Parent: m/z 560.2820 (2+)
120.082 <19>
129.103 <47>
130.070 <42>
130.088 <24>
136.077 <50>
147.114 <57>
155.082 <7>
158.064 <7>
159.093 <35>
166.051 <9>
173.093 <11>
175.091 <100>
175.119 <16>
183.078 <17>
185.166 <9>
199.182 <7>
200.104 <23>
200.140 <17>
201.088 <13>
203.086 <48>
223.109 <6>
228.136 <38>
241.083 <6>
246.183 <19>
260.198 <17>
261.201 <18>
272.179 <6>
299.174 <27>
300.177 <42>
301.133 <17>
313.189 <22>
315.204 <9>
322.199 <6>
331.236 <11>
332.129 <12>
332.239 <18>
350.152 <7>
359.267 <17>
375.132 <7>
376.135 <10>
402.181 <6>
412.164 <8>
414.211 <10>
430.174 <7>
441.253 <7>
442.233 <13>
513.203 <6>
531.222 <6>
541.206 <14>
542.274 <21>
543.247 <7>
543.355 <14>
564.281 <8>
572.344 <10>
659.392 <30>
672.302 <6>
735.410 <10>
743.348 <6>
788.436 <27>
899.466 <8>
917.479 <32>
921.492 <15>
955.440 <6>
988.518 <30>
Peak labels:
147.114 → y1 +K
246.183 → y2 +V
359.267 → y3 +L
659.392 → y6 +GGW
788.436 → y7 +E
917.479 → y8 +E
988.518 → y9 +A
203.086 → b2 +MA
332.129 → b3 +E
129.103 → y1-H2O
130.088 → y1-NH3
899.466 → y8-H2O
955.440 → b9-H2O
175.091 → a2
301.133 → GGW internal
430.174 → EGGW internal
159.093 → imm(W)
Candidate: MAEEGGWLVK
ID confidence: firm, 99%
Not ruled out: none found
Molecular formula: C50H78N12O15S
Mass error: +5.7 ppm
Matched intensity: 44%
Backbone bonds with an ion: 7 of 9
Neutral mass: 1118.549 Da
Residues the ladder does not order: G5-W7

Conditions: Sample organism: Bombyx mori. Sample details: material: whole animal; time: egg, freshly laid (white); stage: egg. enzyme=trypsin. Instrument: Orbitrap Exploris 480; fragmentation: HCD.